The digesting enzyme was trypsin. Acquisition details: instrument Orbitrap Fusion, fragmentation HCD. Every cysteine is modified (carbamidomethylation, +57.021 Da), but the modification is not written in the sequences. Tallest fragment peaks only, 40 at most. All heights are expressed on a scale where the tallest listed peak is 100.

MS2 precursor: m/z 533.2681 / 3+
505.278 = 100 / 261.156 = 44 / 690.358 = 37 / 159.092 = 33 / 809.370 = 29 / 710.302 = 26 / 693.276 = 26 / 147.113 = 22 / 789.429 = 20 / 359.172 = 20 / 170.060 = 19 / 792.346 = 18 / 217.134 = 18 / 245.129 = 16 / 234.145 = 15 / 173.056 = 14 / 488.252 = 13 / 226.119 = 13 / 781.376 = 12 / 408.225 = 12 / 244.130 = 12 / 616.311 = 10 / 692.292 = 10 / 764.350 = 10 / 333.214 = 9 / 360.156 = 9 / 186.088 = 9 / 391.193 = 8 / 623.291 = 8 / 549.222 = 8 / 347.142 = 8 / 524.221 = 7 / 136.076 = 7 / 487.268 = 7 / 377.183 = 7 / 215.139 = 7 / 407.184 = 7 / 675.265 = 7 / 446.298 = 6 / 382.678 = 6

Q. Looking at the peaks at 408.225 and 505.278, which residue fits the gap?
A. They sit 97.053 apart, and that matches proline (P) (residue mass 97.053).

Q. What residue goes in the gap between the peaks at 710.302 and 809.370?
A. Gap of 99.068 observed, consistent with residue mass 99.068 for valine (V).

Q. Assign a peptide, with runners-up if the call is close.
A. WAGHNSGVVGQPFNK (99%)

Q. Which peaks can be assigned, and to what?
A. 147.11 y1+ +K; 261.16 y2+ +N; 408.23 y3+ +F; 505.28 y4+ +P; 690.36 y6+ +GQ; 789.43 y7+ +V; 710.30 b7+; 809.37 b8+ +V; 244.13 y2-NH3+; 487.27 y4-H2O+; 488.25 y4-NH3+; 616.31 y5-NH3+; 549.22 b5-NH3+; 692.29 b7-H2O+; 693.28 b7-NH3+; 347.14 b7-NH3++; 792.35 b8-NH3+; 781.38 a8+; 186.09 internal-GQ; 217.13 internal-PF-CO; 226.12 internal-QP; 245.13 internal-PF; 359.17 internal-PFN; 159.09 imm. W

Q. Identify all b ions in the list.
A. b7 and b8.

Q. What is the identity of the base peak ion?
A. The peak at m/z 505.278 is assigned to y4+, which represents the last 4 residues (PFNK), charge 1+.